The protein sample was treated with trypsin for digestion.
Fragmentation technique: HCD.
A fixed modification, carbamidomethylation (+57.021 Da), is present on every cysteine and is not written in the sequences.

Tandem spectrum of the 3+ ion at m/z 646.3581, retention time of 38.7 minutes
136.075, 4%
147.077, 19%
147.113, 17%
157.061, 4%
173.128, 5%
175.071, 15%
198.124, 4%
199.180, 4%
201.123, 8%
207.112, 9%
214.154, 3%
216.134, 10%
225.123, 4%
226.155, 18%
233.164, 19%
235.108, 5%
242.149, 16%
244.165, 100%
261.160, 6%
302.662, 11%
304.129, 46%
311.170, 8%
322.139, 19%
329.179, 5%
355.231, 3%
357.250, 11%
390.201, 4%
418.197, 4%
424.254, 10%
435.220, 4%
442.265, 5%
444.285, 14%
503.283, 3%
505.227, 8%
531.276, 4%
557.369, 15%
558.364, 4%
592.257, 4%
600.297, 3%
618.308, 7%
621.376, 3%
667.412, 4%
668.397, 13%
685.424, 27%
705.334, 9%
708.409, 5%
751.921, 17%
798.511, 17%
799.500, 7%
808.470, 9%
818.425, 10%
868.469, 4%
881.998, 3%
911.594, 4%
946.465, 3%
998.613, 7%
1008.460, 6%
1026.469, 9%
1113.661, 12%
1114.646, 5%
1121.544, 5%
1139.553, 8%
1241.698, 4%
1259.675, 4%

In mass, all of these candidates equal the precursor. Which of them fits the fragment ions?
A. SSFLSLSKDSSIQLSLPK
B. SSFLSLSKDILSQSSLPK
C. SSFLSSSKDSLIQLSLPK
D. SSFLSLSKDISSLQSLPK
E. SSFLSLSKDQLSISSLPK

C, that is, SSFLSSSKDSLIQLSLPK.

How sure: 99%
Assignments: y1 +K (147.113); y2 +P (244.165); y3 +L (357.250); y4 +S (444.285); y5 +L (557.369); y6 +Q (685.424); y7 +I (798.511); y8 +L (911.594); y9 +S (998.613); y10 +D (1113.661); y11 2+ +K (621.376); y13 2+ +SS (708.409); y14 2+ +S (751.921); y15 2+ +L (808.470); y16 2+ +F (881.998); b2 +SS (175.071); b3 +F (322.139); b4 +L (435.220); b10 (1026.469); b11 +L (1139.553); y2-H2O (226.155); y6-H2O (667.412); y6-NH3 (668.397); b2-H2O (157.061); b3-H2O (304.129); b10-H2O (1008.460); b10-NH3 2+ (505.227); b11-H2O (1121.544); b12-NH3 2+ (618.308); a2 (147.077); int LS-CO (173.128); int SK-H2O (198.124); int LS (201.123); int SF-CO (207.112); int IQ-CO (214.154); int SK (216.134); int FL-CO (233.164); int SF (235.108); int IQ (242.149); int FL (261.160); int QLS-H2O (311.170); int QLS (329.179); int LIQ (355.231); int SSSK (390.201); int SLIQ (442.265)